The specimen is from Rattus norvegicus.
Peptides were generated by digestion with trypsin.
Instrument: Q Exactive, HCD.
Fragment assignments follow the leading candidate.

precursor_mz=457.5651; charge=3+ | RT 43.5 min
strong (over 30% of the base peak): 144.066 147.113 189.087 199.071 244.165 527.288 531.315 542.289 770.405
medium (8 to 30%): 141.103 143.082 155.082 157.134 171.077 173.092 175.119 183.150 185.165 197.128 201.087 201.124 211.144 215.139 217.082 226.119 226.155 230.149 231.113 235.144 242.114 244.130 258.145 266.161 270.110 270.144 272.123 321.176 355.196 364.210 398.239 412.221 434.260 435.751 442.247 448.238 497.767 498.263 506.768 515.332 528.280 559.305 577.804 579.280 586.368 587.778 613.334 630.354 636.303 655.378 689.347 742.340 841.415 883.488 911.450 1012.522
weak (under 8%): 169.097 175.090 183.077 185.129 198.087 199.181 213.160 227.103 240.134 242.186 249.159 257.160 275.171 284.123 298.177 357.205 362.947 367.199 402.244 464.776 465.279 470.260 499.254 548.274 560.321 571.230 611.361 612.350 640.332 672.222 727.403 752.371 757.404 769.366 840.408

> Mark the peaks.
244.165  y2+
189.087  a2+
770.405  y7+
542.289  y10++
147.113  y1+
527.288  y5+
199.071  b2-H2O+
883.488  y8+
577.804  y11++
655.378  y6+
442.247  y8++
226.155  y2-H2O+
217.082  b2+
272.123  int(AAE)
270.110  b3-H2O+
498.263  y9-NH3++
1012.522  y9+
506.768  y9++
497.767  y9-H2O++
226.119  int(TAA-H2O)
412.221  int(KGPE)
355.196  y3-H2O+
244.130  int(TAA)
470.260  y4+
284.123  int(GPE)

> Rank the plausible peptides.
DTAAELDKGPEPK
Match confidence: secure

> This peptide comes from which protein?
Microtubule-associated protein 1A (Map1a, P34926), residues 1387 to 1399; the same sequence is also encoded elsewhere (other genes: 2).